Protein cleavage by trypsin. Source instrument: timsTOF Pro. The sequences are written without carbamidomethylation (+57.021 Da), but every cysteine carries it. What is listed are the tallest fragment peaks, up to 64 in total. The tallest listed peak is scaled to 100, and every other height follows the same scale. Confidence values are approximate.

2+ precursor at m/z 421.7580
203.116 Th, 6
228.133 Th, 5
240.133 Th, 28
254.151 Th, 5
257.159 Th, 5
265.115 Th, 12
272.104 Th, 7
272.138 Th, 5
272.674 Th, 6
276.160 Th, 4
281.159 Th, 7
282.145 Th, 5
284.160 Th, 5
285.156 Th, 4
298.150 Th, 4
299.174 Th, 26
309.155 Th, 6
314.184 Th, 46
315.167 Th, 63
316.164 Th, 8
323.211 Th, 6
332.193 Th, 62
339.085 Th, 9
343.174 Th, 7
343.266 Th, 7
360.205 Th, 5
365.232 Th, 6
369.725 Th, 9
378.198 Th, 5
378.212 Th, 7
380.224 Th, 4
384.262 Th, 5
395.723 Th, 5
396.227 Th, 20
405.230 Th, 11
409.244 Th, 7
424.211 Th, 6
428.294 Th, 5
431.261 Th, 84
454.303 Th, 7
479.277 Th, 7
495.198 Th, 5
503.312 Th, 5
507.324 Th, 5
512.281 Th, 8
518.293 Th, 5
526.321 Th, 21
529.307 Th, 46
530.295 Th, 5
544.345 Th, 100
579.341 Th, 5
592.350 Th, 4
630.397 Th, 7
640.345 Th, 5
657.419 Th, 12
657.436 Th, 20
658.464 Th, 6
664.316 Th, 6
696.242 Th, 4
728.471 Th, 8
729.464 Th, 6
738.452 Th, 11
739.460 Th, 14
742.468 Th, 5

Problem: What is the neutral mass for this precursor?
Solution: 841.501 Da, from (m/z − 1.00728) × 2.

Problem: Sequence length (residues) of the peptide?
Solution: The peptide has 8 residues.

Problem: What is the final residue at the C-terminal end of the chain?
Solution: Lysine, K.

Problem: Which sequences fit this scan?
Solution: NALLVQGK
Certainty: near certain
Next best: none close

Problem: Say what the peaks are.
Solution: 332.193 is y3+, 431.261 is y4+, 544.345 is y5+, 272.674 is y5++, 657.436 is y6+, 728.471 is y7+, 299.174 is b3+, 314.184 is y3-H2O+, 315.167 is y3-NH3+, 281.159 is b3-H2O+, 282.145 is b3-NH3+, 228.133 is VQ internal, 285.156 is VQG internal, 454.303 is LLVQ internal

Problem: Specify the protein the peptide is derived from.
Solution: NADP-dependent malic enzyme (CCNA_02704, A0A0H3CCV7), residues 176 to 183.

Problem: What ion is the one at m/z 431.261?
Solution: The peak at m/z 431.261 belongs to y4+, i.e. the last 4 residues (VQGK), charge 1+.